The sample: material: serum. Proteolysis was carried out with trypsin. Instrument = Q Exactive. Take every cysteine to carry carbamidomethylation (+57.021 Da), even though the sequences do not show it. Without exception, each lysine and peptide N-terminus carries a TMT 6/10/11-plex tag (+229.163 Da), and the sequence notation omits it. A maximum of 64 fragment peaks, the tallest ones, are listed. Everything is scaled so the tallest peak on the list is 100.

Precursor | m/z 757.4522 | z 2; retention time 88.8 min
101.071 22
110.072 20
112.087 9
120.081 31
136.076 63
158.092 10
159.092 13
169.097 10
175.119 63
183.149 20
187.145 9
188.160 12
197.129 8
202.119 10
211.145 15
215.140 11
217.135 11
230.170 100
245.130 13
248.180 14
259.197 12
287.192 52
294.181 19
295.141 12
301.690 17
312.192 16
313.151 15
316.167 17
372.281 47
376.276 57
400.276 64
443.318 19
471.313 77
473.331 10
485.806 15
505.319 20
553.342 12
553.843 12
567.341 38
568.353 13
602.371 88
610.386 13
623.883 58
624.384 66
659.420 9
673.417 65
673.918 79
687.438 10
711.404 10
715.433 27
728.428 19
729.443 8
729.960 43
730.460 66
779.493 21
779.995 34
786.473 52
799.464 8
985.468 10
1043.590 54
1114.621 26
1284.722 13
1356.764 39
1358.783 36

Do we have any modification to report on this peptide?
No.

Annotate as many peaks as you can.
175.119 → y1
728.428 → y6
799.464 → y7
1043.590 → y9
1114.621 → y10
287.192 → b1
400.276 → b2
471.313 → b3
715.433 → b5
786.473 → b6
158.092 → y1-NH3
711.404 → y6-NH3
259.197 → a1
372.281 → a2
443.318 → a3
687.438 → a5
294.181 → internal-PIT-H2O
312.192 → internal-PIT
316.167 → internal-APF
112.087 → imm(R-NH3)
120.081 → imm(F)
230.170 → whole tag

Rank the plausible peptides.
GLAPFAPITLER (99%)

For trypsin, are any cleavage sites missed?
Missed cleavages: none.

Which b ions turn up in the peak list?
b1, b2, b3, b5 and b6.

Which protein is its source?
Angiotensinogen (AGT, A0ABI7XUA2), residues 217 to 228.